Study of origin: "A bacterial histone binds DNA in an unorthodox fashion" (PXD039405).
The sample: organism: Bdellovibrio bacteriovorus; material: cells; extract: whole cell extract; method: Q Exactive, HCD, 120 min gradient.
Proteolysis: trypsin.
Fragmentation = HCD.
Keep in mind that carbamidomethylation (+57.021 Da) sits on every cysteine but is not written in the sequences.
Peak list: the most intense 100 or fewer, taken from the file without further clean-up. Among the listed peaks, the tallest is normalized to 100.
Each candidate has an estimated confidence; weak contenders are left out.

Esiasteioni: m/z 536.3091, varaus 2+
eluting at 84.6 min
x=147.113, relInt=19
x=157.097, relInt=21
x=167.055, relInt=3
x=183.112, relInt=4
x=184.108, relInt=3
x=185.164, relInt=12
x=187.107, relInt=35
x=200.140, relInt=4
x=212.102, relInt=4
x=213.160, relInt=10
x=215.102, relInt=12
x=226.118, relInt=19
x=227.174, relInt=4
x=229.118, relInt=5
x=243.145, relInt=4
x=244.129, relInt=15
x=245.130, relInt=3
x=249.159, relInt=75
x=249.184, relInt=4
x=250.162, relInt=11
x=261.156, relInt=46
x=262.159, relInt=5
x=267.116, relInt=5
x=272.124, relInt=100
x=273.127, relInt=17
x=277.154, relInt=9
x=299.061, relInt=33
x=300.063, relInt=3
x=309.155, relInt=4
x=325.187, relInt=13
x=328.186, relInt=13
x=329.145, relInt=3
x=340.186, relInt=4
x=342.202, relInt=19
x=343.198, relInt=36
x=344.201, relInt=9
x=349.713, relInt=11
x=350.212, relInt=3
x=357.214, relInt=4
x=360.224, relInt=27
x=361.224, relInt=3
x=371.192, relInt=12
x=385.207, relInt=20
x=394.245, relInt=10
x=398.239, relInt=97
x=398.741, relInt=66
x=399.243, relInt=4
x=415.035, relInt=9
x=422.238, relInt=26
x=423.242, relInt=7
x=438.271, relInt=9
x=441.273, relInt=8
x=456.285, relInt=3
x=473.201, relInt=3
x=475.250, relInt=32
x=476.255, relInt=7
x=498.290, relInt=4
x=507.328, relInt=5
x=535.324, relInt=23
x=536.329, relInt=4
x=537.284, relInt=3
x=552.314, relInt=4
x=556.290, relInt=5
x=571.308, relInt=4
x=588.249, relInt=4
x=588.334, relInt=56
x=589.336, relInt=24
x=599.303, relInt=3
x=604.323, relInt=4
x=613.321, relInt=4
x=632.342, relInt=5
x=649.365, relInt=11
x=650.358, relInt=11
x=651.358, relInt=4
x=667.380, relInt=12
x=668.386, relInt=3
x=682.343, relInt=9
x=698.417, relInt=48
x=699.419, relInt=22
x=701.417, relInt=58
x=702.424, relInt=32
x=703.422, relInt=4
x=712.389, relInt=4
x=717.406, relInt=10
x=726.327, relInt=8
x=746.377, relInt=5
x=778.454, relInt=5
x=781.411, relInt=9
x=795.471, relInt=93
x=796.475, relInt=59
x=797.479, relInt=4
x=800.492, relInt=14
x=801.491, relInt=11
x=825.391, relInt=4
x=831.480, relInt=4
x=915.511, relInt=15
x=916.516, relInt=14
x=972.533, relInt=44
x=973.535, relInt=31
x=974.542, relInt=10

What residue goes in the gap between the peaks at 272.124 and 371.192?
The match is valine (V): gap 99.068, residue mass 99.068.

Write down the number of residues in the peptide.
Residues: 10.

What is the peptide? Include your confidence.
VGDVILDVNK
Probability: 90%
Not ruled out: n/a

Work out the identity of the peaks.
272.124  b3
701.417  y6
588.334  y5
261.156  y2
972.533  y9
343.198  y3-NH3
475.250  y4
702.424  y6 M+1
973.535  y9 M+1
360.224  y3
589.336  y5 M+1
157.097  b2
385.207  int. GDVI
147.113  y1
342.202  int. ILD
273.127  b3 M+1
244.129  a3
915.511  y8
916.516  y8 M+1
800.492  y7
328.186  int. DVI
371.192  b4
801.491  y7 M+1
974.542  y9 M+2
344.201  y3-NH3 M+1
441.273  int. DVIL
476.255  y4 M+1
262.159  y2 M+1
712.389  b7
571.308  y5-NH3
243.145  y2-H2O
703.422  y6 M+2
245.130  a3 M+1
329.145  int. DVN
361.224  y3 M+1
Another precursor seems to contribute: AMLHSGEVVDFSSVK/3 at m/z 535.94, with y6 682.343, b7 726.327, y7 781.411, b8 825.391